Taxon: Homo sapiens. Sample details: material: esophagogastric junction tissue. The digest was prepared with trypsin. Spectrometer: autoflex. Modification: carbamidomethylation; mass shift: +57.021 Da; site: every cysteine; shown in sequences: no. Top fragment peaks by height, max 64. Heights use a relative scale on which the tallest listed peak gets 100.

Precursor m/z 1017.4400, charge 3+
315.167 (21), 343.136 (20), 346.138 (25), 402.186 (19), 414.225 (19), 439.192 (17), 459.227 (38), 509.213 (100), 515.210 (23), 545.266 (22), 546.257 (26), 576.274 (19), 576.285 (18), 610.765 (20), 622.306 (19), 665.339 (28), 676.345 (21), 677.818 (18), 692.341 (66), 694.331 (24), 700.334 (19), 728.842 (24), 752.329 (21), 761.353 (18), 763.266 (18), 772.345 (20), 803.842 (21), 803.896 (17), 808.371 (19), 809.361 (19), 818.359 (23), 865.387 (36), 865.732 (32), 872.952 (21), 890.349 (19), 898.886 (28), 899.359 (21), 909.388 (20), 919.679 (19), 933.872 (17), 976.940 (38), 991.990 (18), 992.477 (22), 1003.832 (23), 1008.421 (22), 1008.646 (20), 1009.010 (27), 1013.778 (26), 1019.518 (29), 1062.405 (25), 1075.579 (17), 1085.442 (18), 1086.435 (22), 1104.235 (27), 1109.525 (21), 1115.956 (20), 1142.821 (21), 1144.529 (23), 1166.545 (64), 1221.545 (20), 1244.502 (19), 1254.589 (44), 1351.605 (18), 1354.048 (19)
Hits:
- IACSLFN[Deamidated]GGPDSCGCVTSGGTESILMACK (prob. 55%)
- IACSLFNGGPDSCGCVTSGGTESILMACK selected as M+1 (prob. 10%)
Precursor neutral mass: 3049.298 Da
Peak annotations for the first candidate:
y_4	509.213
b_6	692.341
y_11	1166.545
y_10-H2O(2+)	546.257
b_5	545.266
y_19-NH3(2+)	1008.421
y_10	1109.525
y_5	622.306
y_24-H2O(2+)	1244.502
y_13(2+)	677.818
y_21-NH3(2+)	1085.442